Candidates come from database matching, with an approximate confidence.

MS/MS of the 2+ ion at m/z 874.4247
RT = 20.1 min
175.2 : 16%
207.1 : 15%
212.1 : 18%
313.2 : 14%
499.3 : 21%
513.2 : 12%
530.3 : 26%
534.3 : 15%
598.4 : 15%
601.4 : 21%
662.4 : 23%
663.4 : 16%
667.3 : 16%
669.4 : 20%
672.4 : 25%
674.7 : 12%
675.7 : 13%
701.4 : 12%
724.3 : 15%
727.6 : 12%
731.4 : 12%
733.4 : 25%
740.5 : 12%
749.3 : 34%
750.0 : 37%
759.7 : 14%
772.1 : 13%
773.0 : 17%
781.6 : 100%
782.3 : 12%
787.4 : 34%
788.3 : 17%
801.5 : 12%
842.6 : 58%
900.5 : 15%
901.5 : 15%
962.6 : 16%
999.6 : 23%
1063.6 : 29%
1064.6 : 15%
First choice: ADPNTWTTKAPM[Oxidation]ATAR - firm, 99%
Modified residues: oxidation on M12
Molecular formula: C74H118N22O25S
Calculated monoisotopic mass: 1746.8359 Da
Precursor mass error: -0.6 ppm
Matched intensity: 36%
Bonds covered: 8 of 15
Protein's organism: Ruminiclostridium cellulolyticum
Precursor neutral mass: 1746.835 Da
Peptide ends: one end was not made by the enzyme
Fragment ions:
y14++: 781.6
b15++: 787.4
y10: 1063.6
y7: 733.4
y6: 662.4
b5: 499.3
y1: 175.2
b6-H2O: 667.3
y9: 962.6
y10 M+1: 1064.6
b13++: 701.4

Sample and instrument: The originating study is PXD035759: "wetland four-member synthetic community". Sample conditions: organism: Ruminiclostridium cellulolyticum + Desulfovibrio vulgaris + Methanospirillum hungatei + Methanosaeta concilii; strain: H10 + Hildenborough + JF-1 + GP6; material: cells (quad-culture cell pellet); medium: modified VM medium with 10 g/L cellulose. Proteolytic enzyme: trypsin. Peptides were fragmented with HCD and the spectra were recorded on LTQ Orbitrap Elite. Fragments were measured at unit resolution, so match them within 0.5 m/z.